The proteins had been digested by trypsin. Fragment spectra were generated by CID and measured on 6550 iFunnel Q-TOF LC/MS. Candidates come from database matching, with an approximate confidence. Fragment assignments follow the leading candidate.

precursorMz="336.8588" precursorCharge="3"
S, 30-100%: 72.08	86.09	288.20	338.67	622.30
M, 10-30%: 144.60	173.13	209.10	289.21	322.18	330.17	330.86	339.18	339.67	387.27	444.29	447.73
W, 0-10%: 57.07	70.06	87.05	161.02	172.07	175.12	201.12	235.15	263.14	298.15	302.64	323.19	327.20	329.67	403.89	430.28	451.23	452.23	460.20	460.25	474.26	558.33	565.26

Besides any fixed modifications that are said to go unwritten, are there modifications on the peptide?
No modification to report.

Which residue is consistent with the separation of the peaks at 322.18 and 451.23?
With a residue mass of 129.04, glutamate (E) matches the gap of 129.05.

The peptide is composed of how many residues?
It has 9 residues.

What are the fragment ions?
72.08,immonium V
86.09,immonium L/I
144.60,y2 2+
209.10,b2
288.20,y2
322.18,b3
330.86,precursor-H2O 3+
387.27,y3
444.29,y4
451.23,b4
460.25,y8-H2O 2+
558.33,y5
622.30,b6

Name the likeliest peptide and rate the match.
AHLENGVLR
Estimated confidence: very high, 99%
Also possible: nothing close